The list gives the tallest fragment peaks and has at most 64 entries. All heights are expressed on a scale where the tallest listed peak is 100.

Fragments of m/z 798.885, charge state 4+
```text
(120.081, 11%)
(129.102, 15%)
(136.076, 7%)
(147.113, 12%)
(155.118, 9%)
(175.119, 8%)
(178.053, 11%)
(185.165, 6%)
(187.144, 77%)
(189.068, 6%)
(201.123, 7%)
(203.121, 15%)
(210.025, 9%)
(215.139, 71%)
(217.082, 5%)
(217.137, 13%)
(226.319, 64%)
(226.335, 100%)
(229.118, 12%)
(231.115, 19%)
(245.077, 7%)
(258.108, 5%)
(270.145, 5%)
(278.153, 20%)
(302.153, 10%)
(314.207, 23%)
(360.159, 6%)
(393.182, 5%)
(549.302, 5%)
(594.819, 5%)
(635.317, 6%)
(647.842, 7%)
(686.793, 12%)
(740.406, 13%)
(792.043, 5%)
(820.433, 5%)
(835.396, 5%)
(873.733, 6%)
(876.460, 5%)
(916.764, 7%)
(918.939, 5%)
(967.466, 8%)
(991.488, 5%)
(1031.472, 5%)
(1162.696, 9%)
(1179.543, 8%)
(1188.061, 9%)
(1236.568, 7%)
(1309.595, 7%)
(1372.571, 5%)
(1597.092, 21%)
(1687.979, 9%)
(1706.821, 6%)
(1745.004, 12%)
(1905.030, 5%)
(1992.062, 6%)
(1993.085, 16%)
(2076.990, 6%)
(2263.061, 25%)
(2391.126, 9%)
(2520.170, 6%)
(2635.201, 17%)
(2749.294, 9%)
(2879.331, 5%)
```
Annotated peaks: 129.102 -> y1-H2O | 147.113 -> y1 | 187.144 -> a2 | 215.139 -> b2 | 278.153 -> y2 | 314.207 -> b3 | 360.159 -> internal-MLD | 393.182 -> y3 | 635.317 -> y5 | 876.460 -> y7 | 916.764 -> y23^3+ | 991.488 -> y8 | 1179.543 -> y10 | 1309.595 -> y22-NH3^2+ | 1706.821 -> y14 | 2076.990 -> y17 | 2263.061 -> y19 | 2391.126 -> y20 | 2520.170 -> y21 | 2635.201 -> y22 | 2879.331 -> y24
Suggested sequence: TLVMLDEQGEQLERIEEGMDQINKDMK [near certain, 99%]
Monoisotopic mass: 3191.5149 Da; Share of listed intensity explained: 40%; Backbone bonds with an ion: 16 of 26; Protein: Synaptosomal-associated protein 25 (Snap25, P60881); Residues: 46-72

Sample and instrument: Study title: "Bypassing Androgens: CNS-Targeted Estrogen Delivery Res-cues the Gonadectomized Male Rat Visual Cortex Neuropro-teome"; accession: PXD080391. organism=Rattus norvegicus. The protein sample was treated with trypsin for digestion. Acquired on Orbitrap Exploris 480.